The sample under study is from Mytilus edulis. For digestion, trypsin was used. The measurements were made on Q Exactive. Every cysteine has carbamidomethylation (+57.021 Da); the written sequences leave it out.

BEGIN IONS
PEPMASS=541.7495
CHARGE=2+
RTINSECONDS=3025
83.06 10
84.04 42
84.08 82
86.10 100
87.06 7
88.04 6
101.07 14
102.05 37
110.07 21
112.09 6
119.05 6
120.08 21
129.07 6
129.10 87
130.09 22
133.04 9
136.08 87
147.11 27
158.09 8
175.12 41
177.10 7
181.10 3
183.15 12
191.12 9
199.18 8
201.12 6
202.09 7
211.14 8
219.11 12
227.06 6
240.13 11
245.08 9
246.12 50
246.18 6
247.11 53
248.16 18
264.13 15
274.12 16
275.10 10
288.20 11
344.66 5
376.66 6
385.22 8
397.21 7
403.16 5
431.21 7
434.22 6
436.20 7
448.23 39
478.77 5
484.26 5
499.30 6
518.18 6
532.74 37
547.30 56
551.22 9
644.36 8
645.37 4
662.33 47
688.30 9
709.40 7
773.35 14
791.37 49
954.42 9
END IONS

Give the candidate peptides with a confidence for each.
QYEDVCIR, 99%

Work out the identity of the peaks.
immonium E-H2O = 84.04 | immonium L/I = 86.10 | immonium D = 88.04 | a1 = 101.07 | immonium E = 102.05 | immonium R-NH3 = 112.09 | immonium C(cam) = 133.04 | immonium Y = 136.08 | y1-NH3 = 158.09 | y1 = 175.12 | internal ED-H2O = 227.06 | internal ED = 245.08 | a2 = 264.13 | b2-H2O = 274.12 | b2-NH3 = 275.10 | y2 = 288.20 | b3-H2O = 403.16 | y3-NH3 = 431.21 | y3 = 448.23 | b4-H2O = 518.18 | precursor-H2O²⁺ = 532.74 | y4 = 547.30 | y5 = 662.33 | y6-H2O = 773.35 | y6 = 791.37 | y7 = 954.42

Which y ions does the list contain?
y1, y2, y3, y4, y5, y6 and y7.